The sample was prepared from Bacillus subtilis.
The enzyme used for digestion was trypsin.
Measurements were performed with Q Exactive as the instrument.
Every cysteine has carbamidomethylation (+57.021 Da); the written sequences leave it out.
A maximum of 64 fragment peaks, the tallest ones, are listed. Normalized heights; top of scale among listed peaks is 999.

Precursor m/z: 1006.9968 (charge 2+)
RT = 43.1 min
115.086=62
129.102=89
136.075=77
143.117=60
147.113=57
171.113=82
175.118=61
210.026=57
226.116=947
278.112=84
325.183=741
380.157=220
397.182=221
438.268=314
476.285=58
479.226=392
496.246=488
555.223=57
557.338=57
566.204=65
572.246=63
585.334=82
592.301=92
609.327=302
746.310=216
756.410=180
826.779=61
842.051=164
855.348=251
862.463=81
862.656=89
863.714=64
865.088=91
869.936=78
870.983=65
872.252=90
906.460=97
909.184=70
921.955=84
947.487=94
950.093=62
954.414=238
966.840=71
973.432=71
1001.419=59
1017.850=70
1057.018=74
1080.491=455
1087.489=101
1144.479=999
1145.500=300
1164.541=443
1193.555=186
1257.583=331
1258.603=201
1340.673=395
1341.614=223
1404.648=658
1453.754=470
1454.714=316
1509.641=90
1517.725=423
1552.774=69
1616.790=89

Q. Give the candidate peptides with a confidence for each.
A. GNPQVIFIGNNISSSYM[Oxidation]R, probability 99%

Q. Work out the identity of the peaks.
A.
- imm. Y, 136.075
- y1, 175.118
- internal-PQV, 325.183
- b4-NH3, 380.157
- b4, 397.182
- internal-PQVI, 438.268
- b5-NH3, 479.226
- b5, 496.246
- y4-NH3, 555.223
- y4, 572.246
- internal-PQVIF, 585.334
- b6-NH3, 592.301
- b6, 609.327
- y6, 746.310
- b7, 756.410
- y8, 973.432
- y9, 1087.489
- y10, 1144.479
- y11, 1257.583
- y12, 1404.648
- y13, 1517.725
- y14, 1616.790